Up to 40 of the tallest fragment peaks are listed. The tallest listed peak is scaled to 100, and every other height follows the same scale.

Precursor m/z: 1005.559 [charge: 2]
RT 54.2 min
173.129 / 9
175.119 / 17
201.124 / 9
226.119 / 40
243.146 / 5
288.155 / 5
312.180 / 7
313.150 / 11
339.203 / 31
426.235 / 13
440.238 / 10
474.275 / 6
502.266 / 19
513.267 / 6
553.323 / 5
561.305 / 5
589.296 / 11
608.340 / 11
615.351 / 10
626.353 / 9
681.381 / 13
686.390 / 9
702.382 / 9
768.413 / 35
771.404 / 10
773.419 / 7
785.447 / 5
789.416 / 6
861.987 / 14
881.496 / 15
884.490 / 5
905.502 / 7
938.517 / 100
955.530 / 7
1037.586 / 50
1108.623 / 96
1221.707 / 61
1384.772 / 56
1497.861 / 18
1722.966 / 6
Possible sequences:
#1 TVSPQLYIAVGISGAIQHR (99%)
Modifications: none
Elemental formula: C90H148N26O26
Intensity explained: 94%
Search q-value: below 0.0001
Species: Frankia alni
Fragment ions: 173.129 is a(2), 175.119 is y(1), 201.124 is b(2), 226.119 is PQ internal, 288.155 is b(3), 312.180 is y(2), 313.150 is SPQ internal, 339.203 is PQL internal, 426.235 is SPQL internal, 440.238 is y(3), 502.266 is PQLY internal, 513.267 is b(5), 553.323 is y(4), 608.340 is b(6)-H2O, 615.351 is PQLYI internal, 626.353 is b(6), 681.381 is y(6), 686.390 is PQLYIA internal, 768.413 is y(7), 771.404 is b(7)-H2O, 789.416 is b(7), 861.987 is y(16)++, 881.496 is y(8), 884.490 is b(8)-H2O, 905.502 is y(17)++, 938.517 is y(9), 955.530 is b(9)-H2O, 1037.586 is y(10), 1108.623 is y(11), 1221.707 is y(12), 1384.772 is y(13), 1497.861 is y(14), 1722.966 is y(16)

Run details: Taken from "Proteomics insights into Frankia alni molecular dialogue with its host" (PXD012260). Taxon: Frankia alni ACN14a. Conditions of this sample: strain: ACN14a. The proteins had been digested by trypsin. Note that the instrument was Q Exactive.